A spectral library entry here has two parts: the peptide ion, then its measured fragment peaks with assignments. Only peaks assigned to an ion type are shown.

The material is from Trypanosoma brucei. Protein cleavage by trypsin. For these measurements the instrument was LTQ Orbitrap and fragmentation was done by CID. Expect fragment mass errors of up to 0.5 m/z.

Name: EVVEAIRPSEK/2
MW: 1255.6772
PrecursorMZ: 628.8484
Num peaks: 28
229.0 5 b2
300.3 3 a3
400.8 3 y7++
442.3 6 y4-H2O
460.4 16 y4
461.4 1 y4 iso1
465.4 5 y8++
510.2 3 b5-H2O
514.8 19 y9++
598.4 3 y5-H2O
616.3 14 y5
617.3 4 y5 iso1
620.0 100 p-H2O++
729.4 8 y6
730.4 3 y6 iso1
779.5 4 b7-H2O
780.7 1 b7-H2O iso1
797.4 16 b7
798.5 7 b7 iso1
800.5 12 y7
801.4 6 y7 iso1
929.5 12 y8
930.6 6 y8 iso1
1028.6 14 y9
1029.5 5 y9 iso1
1092.5 4 b10-H2O
1110.6 3 b10
1111.6 3 b10 iso1
Posterior probability: 0.99

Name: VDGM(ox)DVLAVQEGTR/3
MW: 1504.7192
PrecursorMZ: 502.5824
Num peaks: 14
175.2 25 y1
333.2 41 y3
437.5 33 y8++
459.0 100 b9++
462.2 50 y4
587.6 36 b11++
590.3 91 y5
591.3 22 y5 iso1
633.4 33 b6
689.4 21 y6
746.3 23 b7
760.5 19 y7
817.3 75 b8
818.4 25 b8 iso1
Posterior probability: 0.99

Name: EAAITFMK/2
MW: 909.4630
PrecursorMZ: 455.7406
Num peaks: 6
355.8 3 y6++
425.5 8 y3
526.2 100 y4
527.3 10 y4 iso1
639.5 4 y5
746.4 3 b7-H2O
Posterior probability: 0.95